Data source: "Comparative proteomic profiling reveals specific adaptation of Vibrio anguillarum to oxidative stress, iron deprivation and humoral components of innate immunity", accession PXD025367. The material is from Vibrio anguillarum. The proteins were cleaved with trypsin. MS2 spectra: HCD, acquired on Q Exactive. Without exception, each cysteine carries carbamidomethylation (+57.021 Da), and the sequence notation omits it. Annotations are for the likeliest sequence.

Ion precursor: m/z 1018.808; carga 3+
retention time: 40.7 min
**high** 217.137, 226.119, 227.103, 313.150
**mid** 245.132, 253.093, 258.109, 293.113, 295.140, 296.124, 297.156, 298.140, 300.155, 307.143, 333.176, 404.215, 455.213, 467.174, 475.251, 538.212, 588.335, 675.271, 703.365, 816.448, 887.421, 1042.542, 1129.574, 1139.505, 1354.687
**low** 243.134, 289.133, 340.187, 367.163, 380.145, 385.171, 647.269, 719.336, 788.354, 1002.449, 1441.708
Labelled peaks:
m/z 333.176: y3+ +GEK
m/z 404.215: y4+ +A
m/z 475.251: y5+ +A
m/z 588.335: y6+ +L
m/z 703.365: y7+ +D
m/z 816.448: y8+ +I
m/z 1042.542: y10+ +PE
m/z 1129.574: y11+ +S
m/z 1354.687: y13+ +PQ
m/z 1441.708: y14+ +S
m/z 258.109: b3+ +AGE
m/z 719.336: b7+
m/z 295.140: int. SPQ-H2O
m/z 300.155: int. GEI
m/z 313.150: int. SPQ
m/z 340.187: int. PEI
m/z 380.145: int. SEY
m/z 455.213: int. PEID
First choice: AGEISNFTGIDSEYESPQSPEIDLAAGEK [90%]
Modified residues: none
Elemental formula: C131H200N32O52
Calculated monoisotopic mass: 3053.3989 Da
Matched intensity: 35%
Bonds covered: 12 of 28
Order not shown by the fragments: A1-E3, I4-F7, T8-E15, P17-Q18, P20-E21, G27-K29